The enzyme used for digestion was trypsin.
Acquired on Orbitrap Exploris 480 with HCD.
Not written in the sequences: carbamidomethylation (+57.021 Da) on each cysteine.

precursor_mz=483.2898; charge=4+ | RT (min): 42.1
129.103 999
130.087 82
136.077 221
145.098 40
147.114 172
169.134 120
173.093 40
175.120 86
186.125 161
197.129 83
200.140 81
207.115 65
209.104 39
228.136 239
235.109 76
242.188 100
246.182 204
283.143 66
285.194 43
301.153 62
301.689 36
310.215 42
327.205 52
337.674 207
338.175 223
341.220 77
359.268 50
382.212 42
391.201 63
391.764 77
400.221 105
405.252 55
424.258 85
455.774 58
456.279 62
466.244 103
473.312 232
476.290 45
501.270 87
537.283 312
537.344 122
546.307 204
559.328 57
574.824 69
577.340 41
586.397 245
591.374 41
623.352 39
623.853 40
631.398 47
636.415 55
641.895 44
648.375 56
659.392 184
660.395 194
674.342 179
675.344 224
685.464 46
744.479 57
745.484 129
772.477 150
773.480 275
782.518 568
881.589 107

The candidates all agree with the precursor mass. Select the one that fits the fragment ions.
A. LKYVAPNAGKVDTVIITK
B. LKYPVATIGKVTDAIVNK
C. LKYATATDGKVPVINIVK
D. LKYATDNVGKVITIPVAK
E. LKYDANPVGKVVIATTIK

C, which is LKYATATDGKVPVINIVK. Matched b and y ions: 4 for A, 4 for B, 18 for C, 5 for D and 4 for E.

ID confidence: near certain, 99%
Peak annotations: {"y1 +K": 147.11, "y2 +V": 246.18, "y3 +I": 359.27, "y4 +N": 473.31, "y5 +I": 586.40, "y6 +V": 685.46, "y7 +P": 782.52, "y7^2+": 391.76, "y8 +V": 881.59, "y11^2+ +DGK": 591.37, "y12^2+ +T": 641.90, "b2 +LK": 242.19, "b3 +Y": 405.25, "b4 +A": 476.29, "b5 +T": 577.34, "b6 +A": 648.38, "b11^2+": 574.82, "b12^2+ +P": 623.35, "y1-18": 129.10, "y1-17": 130.09, "b5-18": 559.33, "int. GKV": 285.19, "int. DGK": 301.15, "int. PVI": 310.22, "int. VIN": 327.21, "int. INI": 341.22, "int. DGKV": 400.22, "int. PVIN": 424.26, "int. PVINI": 537.34, "int. PVINIV": 636.42, "immonium Y": 136.08, "b12^2+ 13C": 623.85}